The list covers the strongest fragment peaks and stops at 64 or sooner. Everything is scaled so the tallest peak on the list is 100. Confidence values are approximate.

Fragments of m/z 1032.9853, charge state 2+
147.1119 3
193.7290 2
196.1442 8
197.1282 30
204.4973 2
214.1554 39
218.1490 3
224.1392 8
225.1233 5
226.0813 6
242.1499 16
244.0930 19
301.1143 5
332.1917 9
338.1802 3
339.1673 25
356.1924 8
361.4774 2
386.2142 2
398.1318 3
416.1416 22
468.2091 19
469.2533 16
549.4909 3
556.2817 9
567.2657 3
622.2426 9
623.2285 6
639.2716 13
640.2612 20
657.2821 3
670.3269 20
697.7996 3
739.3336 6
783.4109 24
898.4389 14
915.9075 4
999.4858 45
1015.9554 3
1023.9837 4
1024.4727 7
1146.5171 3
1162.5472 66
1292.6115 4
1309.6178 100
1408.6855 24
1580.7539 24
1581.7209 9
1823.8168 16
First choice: QINEGDVFYTDINSHNAK
Confidence in the match: 0.99
Modifications: none
Molecular formula: C89H133N25O32
Calculated mass: 2063.9548 Da
Mass error: +0.6 ppm
Matched intensity: 82%
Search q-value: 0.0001
Precursor neutral mass: 2063.956 Da
Order not fixed by the main ion series: Q1-I2, E4-D6
Ions assigned: y1 at 147.1119, a2 at 214.1554, y2 at 218.1490, b2-18 at 224.1392, b2-17 at 225.1233, int. NE-18 at 226.0813, b2 at 242.1499, int. NE at 244.0930, int. NEG at 301.1143, y3 at 332.1917, b3-18 at 338.1802, b3-17 at 339.1673, b3 at 356.1924, int. NEGD at 416.1416, b4-17 at 468.2091, y4 at 469.2533, y5 at 556.2817, b6-18 at 639.2716, b6-17 at 640.2612, b6 at 657.2821, y6 at 670.3269, y7 at 783.4109, y8 at 898.4389, b16-17^2 at 915.9075, y9 at 999.4858, p-18^2 at 1023.9837, p-17^2 at 1024.4727, y10 at 1162.5472, y11 at 1309.6178, y12 at 1408.6855, y16 at 1823.8168

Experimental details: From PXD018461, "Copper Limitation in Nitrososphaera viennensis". The sample was taken from Nitrososphaera viennensis EN76. Experimental condition: strain: EN76; material: cells; treatment: copper limitation (TETA chelator); time: 13 days; extract: TRIzol protein extract. The digestion used trypsin. The experiment used Q Exactive Plus as its mass spectrometer. Fragment m/z values are singly charged equivalents where a charge could be assigned, and as recorded otherwise.